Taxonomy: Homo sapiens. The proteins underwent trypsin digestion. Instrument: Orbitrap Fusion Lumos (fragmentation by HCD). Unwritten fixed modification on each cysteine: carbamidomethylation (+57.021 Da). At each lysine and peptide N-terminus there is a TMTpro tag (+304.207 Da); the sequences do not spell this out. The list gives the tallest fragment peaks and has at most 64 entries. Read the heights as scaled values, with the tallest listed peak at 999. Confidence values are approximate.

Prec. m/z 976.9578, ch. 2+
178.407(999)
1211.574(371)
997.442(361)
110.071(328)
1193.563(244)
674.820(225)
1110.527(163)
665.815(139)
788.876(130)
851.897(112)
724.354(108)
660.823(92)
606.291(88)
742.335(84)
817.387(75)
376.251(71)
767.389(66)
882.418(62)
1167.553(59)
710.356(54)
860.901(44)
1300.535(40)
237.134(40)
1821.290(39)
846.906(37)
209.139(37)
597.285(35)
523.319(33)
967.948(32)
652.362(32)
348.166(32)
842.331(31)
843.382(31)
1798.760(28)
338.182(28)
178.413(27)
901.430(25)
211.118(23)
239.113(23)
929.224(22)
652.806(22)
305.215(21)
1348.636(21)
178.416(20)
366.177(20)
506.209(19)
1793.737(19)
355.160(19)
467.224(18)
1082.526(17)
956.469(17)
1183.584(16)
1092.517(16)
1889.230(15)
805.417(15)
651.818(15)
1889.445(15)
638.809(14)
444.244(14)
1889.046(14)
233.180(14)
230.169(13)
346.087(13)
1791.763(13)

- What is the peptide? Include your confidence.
  AFEDDDITHVEGSVD
Estimated confidence: 0.99

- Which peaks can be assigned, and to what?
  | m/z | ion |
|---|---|
| 1211.574 | b8 |
| 997.442 | b6 |
| 110.071 | imm H |
| 1193.563 | b8-H2O |
| 674.820 | b9++ |
| 1110.527 | b7 |
| 665.815 | b9-H2O++ |
| 788.876 | b11++ |
| 851.897 | b13-H2O++ |
| 724.354 | b10++ |
| 742.335 | y7 |
| 817.387 | b12++ |
| 376.251 | b1 |
| 767.389 | b4 |
| 882.418 | b5 |
| 860.901 | b13++ |
| 237.134 | HV internal |
| 209.139 | HV-CO internal |
| 523.319 | b2 |
| 967.948 | precursor-H2O++ |
| 652.362 | b3 |
| 348.166 | HVE-H2O internal |
| 843.382 | y8 |
| 338.182 | THV internal |
| 901.430 | b14-H2O++ |
| 211.118 | TH-CO internal |
| 239.113 | TH internal |
| 305.215 | whole tag |
| 1348.636 | b9 |
| 366.177 | HVE internal |
| 506.209 | y5 |
| 467.224 | DITH internal |
| 1082.526 | a7 |
| 956.469 | y9 |
| 1183.584 | a8 |
| 1092.517 | b7-H2O |
| 346.087 | DDD internal |

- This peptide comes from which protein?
  Obg-like ATPase 1 (OLA1, Q9NTK5), residues 126 to 140.

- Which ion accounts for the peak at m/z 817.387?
  The signal at m/z 817.387 is annotated b12++: the first 12 residues (AFEDDDITHVEG), charge 2+.

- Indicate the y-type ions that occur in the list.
  y5, y7, y8 and y9.